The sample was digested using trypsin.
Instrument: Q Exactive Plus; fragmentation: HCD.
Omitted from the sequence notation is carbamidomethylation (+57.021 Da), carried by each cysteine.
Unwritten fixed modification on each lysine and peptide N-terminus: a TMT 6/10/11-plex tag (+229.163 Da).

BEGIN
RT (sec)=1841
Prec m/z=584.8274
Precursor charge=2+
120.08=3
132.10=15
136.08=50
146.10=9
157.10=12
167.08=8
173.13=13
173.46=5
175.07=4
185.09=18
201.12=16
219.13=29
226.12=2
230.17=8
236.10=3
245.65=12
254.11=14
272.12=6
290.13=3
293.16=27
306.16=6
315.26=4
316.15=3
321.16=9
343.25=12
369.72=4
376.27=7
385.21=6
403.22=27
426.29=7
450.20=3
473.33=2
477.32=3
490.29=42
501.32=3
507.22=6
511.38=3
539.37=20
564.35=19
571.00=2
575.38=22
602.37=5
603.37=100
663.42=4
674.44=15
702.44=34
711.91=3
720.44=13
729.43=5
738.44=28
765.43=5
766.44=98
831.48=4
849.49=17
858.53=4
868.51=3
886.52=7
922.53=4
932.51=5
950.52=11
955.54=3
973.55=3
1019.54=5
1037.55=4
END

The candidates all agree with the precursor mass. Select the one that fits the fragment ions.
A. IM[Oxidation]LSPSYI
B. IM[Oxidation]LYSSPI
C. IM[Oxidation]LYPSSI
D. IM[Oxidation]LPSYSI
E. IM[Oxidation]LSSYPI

C, sequence IM[Oxidation]LYPSSI.

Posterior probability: 99%
Interpreted peaks: 132.10 (y1) | 136.08 (immonium Y) | 157.10 (internal PS-CO) | 167.08 (internal PS-H2O) | 175.07 (internal SS) | 185.09 (internal PS) | 201.12 (y2-H2O) | 219.13 (y2) | 230.17 (whole tag) | 254.11 (internal PSS-H2O) | 272.12 (internal PSS) | 306.16 (y3) | 315.26 (a1) | 343.25 (b1) | 385.21 (y4-H2O) | 403.22 (y4) | 426.29 (b2-CH4SO) | 490.29 (b2) | 539.37 (b3-CH4SO) | 575.38 (a3) | 603.37 (b3) | 702.44 (b4-CH4SO) | 738.44 (a4) | 766.44 (b4) | 886.52 (b6-CH4SO) | 922.53 (a6) | 932.51 (b6-H2O) | 950.52 (b6) | 973.55 (b7-CH4SO) | 1019.54 (b7-H2O) | 1037.55 (b7)